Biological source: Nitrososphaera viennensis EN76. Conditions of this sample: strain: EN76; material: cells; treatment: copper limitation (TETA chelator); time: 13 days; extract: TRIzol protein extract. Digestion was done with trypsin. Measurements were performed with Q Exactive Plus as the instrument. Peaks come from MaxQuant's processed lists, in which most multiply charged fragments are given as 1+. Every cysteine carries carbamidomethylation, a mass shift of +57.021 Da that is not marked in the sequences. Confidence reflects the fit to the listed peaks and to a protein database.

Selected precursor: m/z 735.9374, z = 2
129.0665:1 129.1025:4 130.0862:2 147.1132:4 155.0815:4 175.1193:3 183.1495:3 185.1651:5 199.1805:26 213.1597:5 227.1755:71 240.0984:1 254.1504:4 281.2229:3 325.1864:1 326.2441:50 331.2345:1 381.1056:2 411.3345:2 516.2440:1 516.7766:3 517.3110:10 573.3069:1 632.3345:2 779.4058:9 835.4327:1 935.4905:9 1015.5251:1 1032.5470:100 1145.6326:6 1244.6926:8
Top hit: IIVLPGVFDALSAR
Confidence in the match: firm
Theoretical neutral mass: 1469.8606 Da
Precursor mass error: -0.2 ppm
Explained intensity: 92%
Bond coverage: 8 of 13
From protein: Putative isocitrate lyase /carboxyphosphonoenolpyruvate phosphonomutase (NVIE_004460, A0A060HM36)
Protein positions: 23-36
Identified fragments: 175.1193 (y1); 517.3110 (y5); 632.3345 (y6); 779.4058 (y7); 935.4905 (y9); 1032.5470 (y10); 516.7766 (y10(2+)); 1145.6326 (y11); 1244.6926 (y12); 227.1755 (b2); 326.2441 (b3); 1015.5251 (y10-NH3); 199.1805 (a2); 155.0815 (int(PG)); 185.1651 (int(IV-CO)); 213.1597 (int(IV)); 254.1504 (int(PGV)); 516.2440 (int(PGVFD))